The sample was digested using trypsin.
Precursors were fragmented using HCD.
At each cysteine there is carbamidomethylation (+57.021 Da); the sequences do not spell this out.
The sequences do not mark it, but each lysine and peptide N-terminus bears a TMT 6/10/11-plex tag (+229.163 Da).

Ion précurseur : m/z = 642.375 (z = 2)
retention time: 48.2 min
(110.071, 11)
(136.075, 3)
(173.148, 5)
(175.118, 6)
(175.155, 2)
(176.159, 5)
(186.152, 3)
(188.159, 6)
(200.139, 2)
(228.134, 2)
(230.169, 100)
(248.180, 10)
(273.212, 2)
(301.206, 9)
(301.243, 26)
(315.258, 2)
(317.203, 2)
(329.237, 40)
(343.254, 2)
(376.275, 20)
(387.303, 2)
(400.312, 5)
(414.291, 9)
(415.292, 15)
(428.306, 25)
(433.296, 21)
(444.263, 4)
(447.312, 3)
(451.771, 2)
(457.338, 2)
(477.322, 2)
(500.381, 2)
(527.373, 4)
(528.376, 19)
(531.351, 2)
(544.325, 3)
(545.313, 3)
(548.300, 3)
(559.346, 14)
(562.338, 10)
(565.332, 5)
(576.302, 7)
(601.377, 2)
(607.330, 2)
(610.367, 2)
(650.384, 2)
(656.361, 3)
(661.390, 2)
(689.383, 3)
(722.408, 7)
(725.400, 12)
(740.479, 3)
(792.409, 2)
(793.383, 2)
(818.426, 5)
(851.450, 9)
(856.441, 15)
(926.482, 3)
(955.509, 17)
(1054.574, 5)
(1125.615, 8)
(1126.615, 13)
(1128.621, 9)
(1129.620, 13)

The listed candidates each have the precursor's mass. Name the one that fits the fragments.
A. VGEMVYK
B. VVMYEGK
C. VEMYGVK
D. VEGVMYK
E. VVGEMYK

Candidate B, VVMYEGK. Compare the matched b and y ions: 3 for A, 11 for B, 3 for C, 3 for D and 5 for E.

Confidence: 99%
Labelled peaks:
mz,ion
136.075,immonium Y
230.169,cleaved tag
301.243,a_1
329.237,b_1
376.275,y_1
400.312,a_2
428.306,b_2
433.296,y_2
531.351,a_3
544.325,y_3-H2O
545.313,y_3-NH3
559.346,b_3
562.338,y_3
722.408,b_4
725.400,y_4
851.450,b_5
856.441,y_5
955.509,y_6